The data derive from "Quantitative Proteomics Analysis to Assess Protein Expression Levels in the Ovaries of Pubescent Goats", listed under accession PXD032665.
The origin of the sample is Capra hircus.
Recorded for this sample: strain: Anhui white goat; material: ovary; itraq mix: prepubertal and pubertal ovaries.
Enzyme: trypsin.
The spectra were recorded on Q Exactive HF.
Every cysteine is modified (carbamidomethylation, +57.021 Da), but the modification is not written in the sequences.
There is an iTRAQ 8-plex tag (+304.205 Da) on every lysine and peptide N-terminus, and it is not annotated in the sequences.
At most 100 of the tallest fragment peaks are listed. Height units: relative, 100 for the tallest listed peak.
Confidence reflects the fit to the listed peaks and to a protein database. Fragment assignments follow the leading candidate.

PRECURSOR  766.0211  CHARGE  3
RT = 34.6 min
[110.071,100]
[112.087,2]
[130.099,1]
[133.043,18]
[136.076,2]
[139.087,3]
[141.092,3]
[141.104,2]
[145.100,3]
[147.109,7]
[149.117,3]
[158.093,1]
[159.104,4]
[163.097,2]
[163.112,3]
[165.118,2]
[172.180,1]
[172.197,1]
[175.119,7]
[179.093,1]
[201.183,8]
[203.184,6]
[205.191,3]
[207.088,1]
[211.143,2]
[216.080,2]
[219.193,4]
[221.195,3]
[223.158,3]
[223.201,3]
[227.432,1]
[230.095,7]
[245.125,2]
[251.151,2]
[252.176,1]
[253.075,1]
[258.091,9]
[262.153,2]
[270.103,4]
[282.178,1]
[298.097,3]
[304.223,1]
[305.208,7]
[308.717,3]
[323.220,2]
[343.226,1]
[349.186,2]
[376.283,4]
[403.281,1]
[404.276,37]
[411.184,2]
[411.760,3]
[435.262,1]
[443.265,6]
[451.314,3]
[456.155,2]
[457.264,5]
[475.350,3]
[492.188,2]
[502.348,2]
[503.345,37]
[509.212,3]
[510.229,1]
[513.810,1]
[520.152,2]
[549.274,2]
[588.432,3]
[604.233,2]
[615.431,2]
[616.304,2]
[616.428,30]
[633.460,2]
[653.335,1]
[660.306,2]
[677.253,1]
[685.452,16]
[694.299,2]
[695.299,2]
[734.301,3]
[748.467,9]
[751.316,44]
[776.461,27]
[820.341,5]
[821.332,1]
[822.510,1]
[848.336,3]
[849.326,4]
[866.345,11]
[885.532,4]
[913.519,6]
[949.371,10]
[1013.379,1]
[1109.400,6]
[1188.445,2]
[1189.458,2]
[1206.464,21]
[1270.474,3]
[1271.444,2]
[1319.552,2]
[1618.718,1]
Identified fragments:
110.071 → imm H
112.087 → imm R-NH3
133.043 → imm C(cam)
158.093 → y1-NH3+
175.119 → y1+
211.143 → LP internal
223.158 → HL-CO internal
230.095 → PC-CO internal
245.125 → y2-NH3+
251.151 → HL internal
258.091 → PC internal
262.153 → y2+
270.103 → CH-CO internal
298.097 → CH internal
349.186 → y3+
376.283 → a1+
404.276 → b1+
411.184 → ICH internal
457.264 → b5++
475.350 → a2+
492.188 → y4-NH3+
503.345 → b2+
509.212 → y4+
513.810 → b6++
520.152 → PCM[Oxidation]N[Deamidated] internal
588.432 → a3+
616.428 → b3+
694.299 → y6+
734.301 → y7-NH3+
748.467 → a4+
751.316 → y7+
776.461 → b4+
848.336 → y8-H2O+
849.326 → y8-NH3+
866.345 → y8+
885.532 → a5+
913.519 → b5+
1013.379 → y9+
1206.464 → y11-CH4SO+
1270.474 → y11+
1319.552 → y12-CH4SO+
Hits:
#1 VVICHLPCM[Oxidation]N[Deamidated]GGQCSSR (fairly confident)
PTMs: oxidation on M9 and deamidation on N10; Share of listed intensity explained: 72%; Backbone bonds with an ion: 14 of 16; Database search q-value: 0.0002